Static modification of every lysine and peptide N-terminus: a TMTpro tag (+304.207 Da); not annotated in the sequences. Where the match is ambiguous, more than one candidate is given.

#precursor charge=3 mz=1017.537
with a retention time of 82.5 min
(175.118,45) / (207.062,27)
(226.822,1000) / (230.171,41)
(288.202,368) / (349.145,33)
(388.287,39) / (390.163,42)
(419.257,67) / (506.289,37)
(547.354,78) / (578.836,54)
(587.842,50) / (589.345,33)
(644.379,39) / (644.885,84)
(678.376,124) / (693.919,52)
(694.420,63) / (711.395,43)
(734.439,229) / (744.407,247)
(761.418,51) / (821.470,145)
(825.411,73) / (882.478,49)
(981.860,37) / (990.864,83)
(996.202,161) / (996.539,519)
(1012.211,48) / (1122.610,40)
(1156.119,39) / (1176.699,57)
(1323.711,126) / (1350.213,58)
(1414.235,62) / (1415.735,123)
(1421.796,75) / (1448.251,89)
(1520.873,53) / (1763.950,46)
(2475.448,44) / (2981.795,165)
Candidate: NSTAM[Oxidation]LTTFNEVNMKPIMDLR (99%)
Modifications: oxidation on M5 | Chemical formula: C119[13C]14H222N30[15N]4O40S3 | Calculated monoisotopic mass: 3049.5896 Da | Matched intensity: 40% | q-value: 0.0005 | Order taken from the database: T3-A4, L6-F9, N10-E11, N13-M14, P16-D19
What each peak is: 996.539 -> parent-CH4SO^3 isotope | 288.202 -> y2 | 744.407 -> y6 | 996.202 -> parent-CH4SO^3 | 678.376 -> b4 | 1421.796 -> y9 | 825.411 -> b5 | 419.257 -> b1 | 1176.699 -> y7 | 1520.873 -> y10 | 882.478 -> y12^2 | 1763.950 -> y12 | 175.118 -> y1 | 711.395 -> y9^2 | 506.289 -> b2

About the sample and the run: The digest was prepared with trypsin. For these measurements the instrument was Orbitrap Fusion Lumos.